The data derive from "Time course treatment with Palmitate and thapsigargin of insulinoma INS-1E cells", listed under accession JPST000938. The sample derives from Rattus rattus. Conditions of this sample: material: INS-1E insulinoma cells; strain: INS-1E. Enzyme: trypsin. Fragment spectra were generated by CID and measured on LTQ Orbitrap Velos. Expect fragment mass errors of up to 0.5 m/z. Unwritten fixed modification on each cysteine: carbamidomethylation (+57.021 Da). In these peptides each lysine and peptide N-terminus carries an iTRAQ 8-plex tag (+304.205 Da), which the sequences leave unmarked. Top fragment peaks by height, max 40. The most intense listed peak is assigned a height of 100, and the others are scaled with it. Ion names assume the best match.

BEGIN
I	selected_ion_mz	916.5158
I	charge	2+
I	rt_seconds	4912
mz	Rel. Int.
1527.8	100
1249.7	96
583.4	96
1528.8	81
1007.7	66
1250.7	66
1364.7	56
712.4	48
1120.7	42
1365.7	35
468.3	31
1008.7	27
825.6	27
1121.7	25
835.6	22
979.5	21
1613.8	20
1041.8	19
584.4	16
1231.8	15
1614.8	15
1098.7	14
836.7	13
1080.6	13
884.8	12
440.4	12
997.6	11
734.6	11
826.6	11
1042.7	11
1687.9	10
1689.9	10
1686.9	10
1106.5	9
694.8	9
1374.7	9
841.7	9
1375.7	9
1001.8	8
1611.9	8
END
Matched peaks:
y6	734.6
y7 +T	835.6
y9 +TA	1007.7
y10 +I	1120.7
y11 +E	1249.7
y12 +D	1364.7
b1 +Y	468.3
b2 +D	583.4
b3 +E	712.4
b4 +I	825.6
b6 +TA	997.6
b7 +T	1098.7
b9 +YL	1374.7
y11-H2O	1231.8
b6-H2O	979.5
b7-H2O	1080.6
y4-H2O or a1	440.4
b2 iso1	584.4
b4 iso1	826.6
y7 iso1	836.7
y9 iso1	1008.7
y10 iso1	1121.7
y11 iso1	1250.7
y12 iso1	1365.7
b9 iso1	1375.7
Interpretation: YDEITATYLLLGR
Estimated probability: 90%
Precursor error: +7.4 ppm | Measured neutral mass: 1831.017 Da